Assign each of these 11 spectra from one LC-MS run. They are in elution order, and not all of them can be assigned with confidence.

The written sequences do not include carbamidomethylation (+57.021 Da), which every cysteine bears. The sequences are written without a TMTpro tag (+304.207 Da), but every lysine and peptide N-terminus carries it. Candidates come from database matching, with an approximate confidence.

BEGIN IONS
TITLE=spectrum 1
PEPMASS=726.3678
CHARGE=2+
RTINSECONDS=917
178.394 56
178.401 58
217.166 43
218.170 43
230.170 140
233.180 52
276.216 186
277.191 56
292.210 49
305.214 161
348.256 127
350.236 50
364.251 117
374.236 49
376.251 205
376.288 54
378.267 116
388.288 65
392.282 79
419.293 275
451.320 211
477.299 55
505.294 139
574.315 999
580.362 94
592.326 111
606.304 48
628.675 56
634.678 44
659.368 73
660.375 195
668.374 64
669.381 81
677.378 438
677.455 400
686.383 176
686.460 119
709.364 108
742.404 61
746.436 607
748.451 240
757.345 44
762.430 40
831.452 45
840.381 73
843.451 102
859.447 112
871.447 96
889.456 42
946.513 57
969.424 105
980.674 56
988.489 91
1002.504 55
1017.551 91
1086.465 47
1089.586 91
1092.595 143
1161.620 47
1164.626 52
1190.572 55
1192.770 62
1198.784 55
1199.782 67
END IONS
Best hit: AT(+79.97)DEEAK
Posterior probability: 0.40
What each peak is: 305.214 [cleaved tag]; 348.256 [a1]; 376.251 [b1]; 451.320 [y1]; 574.315 [b3-H3PO4]; 677.378 [prec-H3PO4++]; 762.430 [y4-H2O]

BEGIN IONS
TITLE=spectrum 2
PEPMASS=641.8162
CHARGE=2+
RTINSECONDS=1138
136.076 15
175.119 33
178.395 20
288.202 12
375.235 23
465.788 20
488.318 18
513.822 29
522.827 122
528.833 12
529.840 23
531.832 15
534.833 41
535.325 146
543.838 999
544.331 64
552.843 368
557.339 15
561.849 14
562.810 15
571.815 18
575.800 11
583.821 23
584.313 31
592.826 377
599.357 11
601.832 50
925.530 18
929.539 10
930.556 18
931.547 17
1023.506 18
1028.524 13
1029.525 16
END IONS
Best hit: S(+79.97)RS(+79.97)ISLR
Posterior probability: 0.90
PTMs: phosphorylation on S1 and phosphorylation on S3
Formula: C41[13C]7H90N14[15N]2O20P2
Mass error: +0.8 ppm
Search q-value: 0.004
What each peak is: 175.119 [y1]; 288.202 [y2]; 375.235 [y3]; 488.318 [y4]; 557.339 [y5-H3PO4]; 592.826 [prec-H3PO4++]

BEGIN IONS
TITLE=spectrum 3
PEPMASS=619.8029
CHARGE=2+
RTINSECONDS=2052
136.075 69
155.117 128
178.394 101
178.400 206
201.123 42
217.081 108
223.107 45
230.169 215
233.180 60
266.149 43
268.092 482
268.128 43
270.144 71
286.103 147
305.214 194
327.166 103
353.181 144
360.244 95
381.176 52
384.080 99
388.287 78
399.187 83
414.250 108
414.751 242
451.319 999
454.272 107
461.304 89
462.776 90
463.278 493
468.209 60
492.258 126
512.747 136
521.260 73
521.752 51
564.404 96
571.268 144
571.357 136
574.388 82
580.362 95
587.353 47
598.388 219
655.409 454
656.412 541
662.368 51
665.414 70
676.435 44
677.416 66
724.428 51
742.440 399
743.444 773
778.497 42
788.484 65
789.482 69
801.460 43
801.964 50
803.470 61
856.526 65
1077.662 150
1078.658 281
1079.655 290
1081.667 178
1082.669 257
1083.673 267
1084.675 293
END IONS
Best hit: unassigned

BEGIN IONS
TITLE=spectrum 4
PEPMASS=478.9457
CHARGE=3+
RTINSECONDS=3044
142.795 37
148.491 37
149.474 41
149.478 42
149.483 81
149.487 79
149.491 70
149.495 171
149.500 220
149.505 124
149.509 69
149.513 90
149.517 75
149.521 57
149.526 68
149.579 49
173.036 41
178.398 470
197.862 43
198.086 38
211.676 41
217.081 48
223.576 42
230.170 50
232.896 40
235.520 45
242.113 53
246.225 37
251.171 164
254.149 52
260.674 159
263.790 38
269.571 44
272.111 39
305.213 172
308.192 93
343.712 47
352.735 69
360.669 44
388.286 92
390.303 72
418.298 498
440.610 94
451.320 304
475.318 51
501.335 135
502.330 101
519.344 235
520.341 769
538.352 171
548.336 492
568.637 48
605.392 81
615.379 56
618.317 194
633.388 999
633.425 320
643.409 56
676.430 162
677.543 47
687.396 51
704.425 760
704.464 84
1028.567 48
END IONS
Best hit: LTNALS(+79.97)K
Posterior probability: 0.95
PTMs: phosphorylation on S6
Formula: C48[13C]14H110N11[15N]4O20P
Mass error: +0.9 ppm
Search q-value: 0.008
What each peak is: 260.674 [y2-H3PO4++]; 305.213 [cleaved tag]; 352.735 [y4-H3PO4++]; 390.303 [a1]; 418.298 [b1]; 451.320 [y1]; 501.335 [b2-H2O]; 519.344 [b2]; 520.341 [y2-H3PO4]; 605.392 [a3]; 615.379 [b3-H2O]; 618.317 [y2]; 633.388 [b3]; 633.425 [y3-H3PO4]; 676.430 [a4]; 687.396 [b4-NH3]; 704.425 [b4]; 704.464 [y4-H3PO4]

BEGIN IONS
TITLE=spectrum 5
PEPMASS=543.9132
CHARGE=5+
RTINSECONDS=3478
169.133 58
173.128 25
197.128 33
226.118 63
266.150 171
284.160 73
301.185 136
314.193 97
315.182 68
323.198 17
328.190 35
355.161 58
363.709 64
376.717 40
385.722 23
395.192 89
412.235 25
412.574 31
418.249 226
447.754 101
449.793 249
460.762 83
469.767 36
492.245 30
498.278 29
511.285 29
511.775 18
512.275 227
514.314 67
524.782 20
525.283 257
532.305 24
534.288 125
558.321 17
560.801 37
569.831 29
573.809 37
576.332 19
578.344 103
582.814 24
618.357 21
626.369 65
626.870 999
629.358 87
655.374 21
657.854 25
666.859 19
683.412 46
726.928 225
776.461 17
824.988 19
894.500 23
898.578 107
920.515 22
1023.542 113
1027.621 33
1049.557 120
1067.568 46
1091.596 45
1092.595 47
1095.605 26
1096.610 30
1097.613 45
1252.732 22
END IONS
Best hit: LNFDVSSPNGILLFREASK
Posterior probability: 0.60
What each peak is: 776.461 [y11++]; 824.988 [y12++]; 1049.557 [b7-H2O]; 1067.568 [b7]; 1092.595 [y17++]

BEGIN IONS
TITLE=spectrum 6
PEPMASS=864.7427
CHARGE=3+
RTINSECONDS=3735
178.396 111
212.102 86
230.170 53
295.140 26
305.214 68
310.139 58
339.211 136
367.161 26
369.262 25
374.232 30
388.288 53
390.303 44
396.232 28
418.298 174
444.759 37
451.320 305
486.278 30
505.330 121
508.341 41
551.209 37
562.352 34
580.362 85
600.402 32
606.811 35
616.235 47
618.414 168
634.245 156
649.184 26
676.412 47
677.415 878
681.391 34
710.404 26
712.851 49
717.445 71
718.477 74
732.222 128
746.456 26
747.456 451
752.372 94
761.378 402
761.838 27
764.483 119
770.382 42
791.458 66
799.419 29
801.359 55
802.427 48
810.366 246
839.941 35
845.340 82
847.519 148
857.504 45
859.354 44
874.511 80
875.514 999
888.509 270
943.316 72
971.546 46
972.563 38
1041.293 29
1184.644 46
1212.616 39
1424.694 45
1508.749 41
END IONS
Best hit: no reliable match

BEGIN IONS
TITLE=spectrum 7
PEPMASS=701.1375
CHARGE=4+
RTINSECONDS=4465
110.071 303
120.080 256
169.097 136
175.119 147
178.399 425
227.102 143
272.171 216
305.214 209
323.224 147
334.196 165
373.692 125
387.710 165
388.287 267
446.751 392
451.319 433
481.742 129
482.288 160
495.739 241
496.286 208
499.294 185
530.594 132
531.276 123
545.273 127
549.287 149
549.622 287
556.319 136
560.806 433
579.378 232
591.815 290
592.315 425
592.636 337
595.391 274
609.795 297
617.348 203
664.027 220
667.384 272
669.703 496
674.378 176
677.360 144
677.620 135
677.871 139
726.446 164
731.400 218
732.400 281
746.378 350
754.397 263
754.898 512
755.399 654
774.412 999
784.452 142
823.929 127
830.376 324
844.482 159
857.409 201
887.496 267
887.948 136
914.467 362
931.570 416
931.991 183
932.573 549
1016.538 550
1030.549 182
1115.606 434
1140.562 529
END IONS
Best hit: no reliable match

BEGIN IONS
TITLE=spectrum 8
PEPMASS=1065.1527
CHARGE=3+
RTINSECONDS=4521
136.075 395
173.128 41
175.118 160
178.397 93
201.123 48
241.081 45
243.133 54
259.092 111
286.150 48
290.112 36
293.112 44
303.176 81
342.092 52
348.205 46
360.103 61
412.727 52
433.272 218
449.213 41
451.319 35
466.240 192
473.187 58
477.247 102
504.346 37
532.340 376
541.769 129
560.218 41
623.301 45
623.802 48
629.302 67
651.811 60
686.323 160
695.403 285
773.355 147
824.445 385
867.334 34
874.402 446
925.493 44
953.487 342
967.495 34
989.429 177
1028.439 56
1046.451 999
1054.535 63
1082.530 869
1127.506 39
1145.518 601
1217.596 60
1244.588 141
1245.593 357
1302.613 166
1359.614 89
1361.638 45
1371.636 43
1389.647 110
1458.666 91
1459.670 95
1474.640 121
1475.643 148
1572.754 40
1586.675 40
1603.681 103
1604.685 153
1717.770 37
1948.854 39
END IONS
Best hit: no reliable match
Part of the spectrum fits: QVYEEEYGSSLEDDVVGDTSGYYQR (3+), giving 175.118 [y1]; 303.176 [y2]; 466.240 [y3]; 532.340 [b2]; 629.302 [y4]; 686.323 [y5]; 695.403 [b3]; 773.355 [y6]; 824.445 [b4]; 874.402 [y7]; 953.487 [b5]; 989.429 [y8]; 1046.451 [y9]; 1082.530 [b6]; 1145.518 [y10]; 1244.588 [y11]; 1245.593 [b7]; 1302.613 [b8]; 1359.614 [y12]; 1389.647 [b9]; 1474.640 [y13]; 1603.681 [y14]; 1948.854 [b14]

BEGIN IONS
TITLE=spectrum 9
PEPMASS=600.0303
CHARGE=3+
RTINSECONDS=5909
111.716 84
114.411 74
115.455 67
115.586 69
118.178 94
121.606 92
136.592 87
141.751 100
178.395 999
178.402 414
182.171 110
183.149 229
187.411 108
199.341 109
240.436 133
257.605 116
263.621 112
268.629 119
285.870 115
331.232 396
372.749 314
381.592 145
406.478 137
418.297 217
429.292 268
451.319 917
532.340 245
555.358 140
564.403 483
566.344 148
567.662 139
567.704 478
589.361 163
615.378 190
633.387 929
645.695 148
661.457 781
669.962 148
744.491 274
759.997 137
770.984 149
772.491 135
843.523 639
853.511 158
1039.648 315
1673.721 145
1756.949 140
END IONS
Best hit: INTPLLT(+79.97)PLK
Posterior probability: 0.99
PTMs: phosphorylation on T7
Formula: C68[13C]14H143N14[15N]4O23P
Mass error: +1.6 ppm
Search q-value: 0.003
What each peak is: 331.232 [y3++]; 372.749 [y4-H3PO4++]; 418.297 [b1]; 429.292 [y5-H3PO4++]; 451.319 [y1]; 532.340 [b2]; 564.403 [y2]; 615.378 [b3-H2O]; 633.387 [b3]; 661.457 [y3]; 744.491 [y4-H3PO4]; 843.523 [b5]; 1039.648 [b7-H3PO4]

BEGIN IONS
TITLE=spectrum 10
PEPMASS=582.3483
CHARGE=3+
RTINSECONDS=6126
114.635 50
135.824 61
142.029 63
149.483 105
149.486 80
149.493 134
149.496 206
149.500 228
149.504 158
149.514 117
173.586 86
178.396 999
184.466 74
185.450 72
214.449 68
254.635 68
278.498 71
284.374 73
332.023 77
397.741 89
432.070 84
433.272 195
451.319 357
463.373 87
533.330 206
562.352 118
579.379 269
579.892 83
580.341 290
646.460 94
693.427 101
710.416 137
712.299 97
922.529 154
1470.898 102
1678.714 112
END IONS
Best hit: QFLTQLMQK
Posterior probability: 0.99
PTMs: only the fixed ones
Formula: C67[13C]14H135N15[15N]4O20S
Mass error: +1.6 ppm
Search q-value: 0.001
What each peak is: 433.272 [b1]; 451.319 [y1]; 562.352 [y2-NH3]; 579.379 [y2]; 580.341 [b2]; 693.427 [b3]; 710.416 [y3]; 922.529 [b5]

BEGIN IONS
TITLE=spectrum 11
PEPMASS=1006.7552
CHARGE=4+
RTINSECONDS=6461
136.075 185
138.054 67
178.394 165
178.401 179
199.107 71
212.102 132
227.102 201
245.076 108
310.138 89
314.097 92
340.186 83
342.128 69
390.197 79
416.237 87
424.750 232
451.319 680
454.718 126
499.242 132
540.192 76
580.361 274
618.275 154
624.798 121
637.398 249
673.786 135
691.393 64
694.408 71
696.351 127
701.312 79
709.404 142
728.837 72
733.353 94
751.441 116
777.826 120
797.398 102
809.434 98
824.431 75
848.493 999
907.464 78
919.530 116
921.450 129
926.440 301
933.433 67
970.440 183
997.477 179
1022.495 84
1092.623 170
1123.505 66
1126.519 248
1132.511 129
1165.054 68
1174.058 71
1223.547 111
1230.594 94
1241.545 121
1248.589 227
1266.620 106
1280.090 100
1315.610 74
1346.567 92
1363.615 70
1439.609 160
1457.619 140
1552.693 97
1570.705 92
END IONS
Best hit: no peptide assigned

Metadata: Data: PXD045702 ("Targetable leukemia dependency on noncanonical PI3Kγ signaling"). The sample was prepared from Homo sapiens. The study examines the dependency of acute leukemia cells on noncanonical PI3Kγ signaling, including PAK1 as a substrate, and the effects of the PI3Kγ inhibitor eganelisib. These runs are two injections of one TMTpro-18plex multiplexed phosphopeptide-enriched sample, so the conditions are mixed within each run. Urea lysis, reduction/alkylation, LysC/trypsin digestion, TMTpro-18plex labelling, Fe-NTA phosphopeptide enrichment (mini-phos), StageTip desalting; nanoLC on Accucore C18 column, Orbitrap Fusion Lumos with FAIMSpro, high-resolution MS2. Sample details: extract: phosphopeptide enrichment (Fe-NTA). Protease: trypsin. The fragmentation method was HCD, and the measurements were made on Orbitrap Fusion Lumos.